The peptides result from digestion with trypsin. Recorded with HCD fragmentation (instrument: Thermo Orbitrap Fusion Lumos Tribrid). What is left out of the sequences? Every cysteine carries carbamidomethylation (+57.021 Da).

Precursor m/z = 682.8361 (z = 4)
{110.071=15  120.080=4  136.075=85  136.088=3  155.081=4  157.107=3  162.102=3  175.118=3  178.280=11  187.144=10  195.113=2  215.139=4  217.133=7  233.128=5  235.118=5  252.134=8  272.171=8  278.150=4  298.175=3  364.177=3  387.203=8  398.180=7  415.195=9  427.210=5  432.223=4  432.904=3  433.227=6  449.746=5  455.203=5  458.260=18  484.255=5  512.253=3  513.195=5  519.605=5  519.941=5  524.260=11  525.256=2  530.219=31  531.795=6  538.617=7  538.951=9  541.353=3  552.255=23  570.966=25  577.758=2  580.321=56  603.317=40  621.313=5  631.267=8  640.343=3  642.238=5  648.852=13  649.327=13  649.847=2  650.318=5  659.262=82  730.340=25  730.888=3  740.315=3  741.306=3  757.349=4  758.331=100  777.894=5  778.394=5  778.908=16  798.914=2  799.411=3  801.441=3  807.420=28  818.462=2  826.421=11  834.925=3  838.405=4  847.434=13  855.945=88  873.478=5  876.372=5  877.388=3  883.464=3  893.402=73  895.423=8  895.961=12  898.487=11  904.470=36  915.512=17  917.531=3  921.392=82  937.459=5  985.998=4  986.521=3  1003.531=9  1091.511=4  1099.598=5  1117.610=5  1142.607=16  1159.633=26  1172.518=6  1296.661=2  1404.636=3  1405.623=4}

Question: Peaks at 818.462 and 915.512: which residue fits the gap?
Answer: The gap amounts to 97.050; the matching residue is proline (P) at residue mass 97.053.

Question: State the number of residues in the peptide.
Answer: Number of residues: 22.

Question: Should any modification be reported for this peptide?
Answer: No, there is none to report.

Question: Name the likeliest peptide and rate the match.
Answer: REEDEVYPPGPYHPFPNYIRPR
Probability: 99%
Also possible: nothing close

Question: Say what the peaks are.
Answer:
y1	175.12
y2	272.17
y4	541.35
y6	818.46
y7	915.51
y7++	458.26
y8++	531.80
y9	1159.63
y9++	580.32
y10++	648.85
y10+++	432.90
y12++	778.91
y12+++	519.61
y13++	807.42
y13+++	538.62
y14++	855.95
y14+++	570.97
y15++	904.47
y15+++	603.32
y16++	986.00
b3	415.20
b4	530.22
b5	659.26
b6	758.33
b7	921.39
b10	1172.52
y1-H2O	157.11
y6-NH3	801.44
y7-NH3	898.49
y7-NH3++	449.75
y9-NH3	1142.61
y10-NH3++	640.34
y14-NH3++	847.43
y15-NH3++	895.96
b4-NH3	513.20
b5-NH3	642.24
b6-H2O	740.32
b6-NH3	741.31
b10-H2O++	577.76
a5	631.27
a6	730.34
a7	893.40
PG internal	155.08
PP internal	195.11
HP internal	235.12
PPG internal	252.13
PYH internal	398.18
GPYH internal	455.20
PPGPY internal	512.25
PGPYH internal	552.26
Imm-H	110.07
Imm-F	120.08
Imm-Y	136.08
y12+++ isotope	519.94
y13+++ isotope	538.95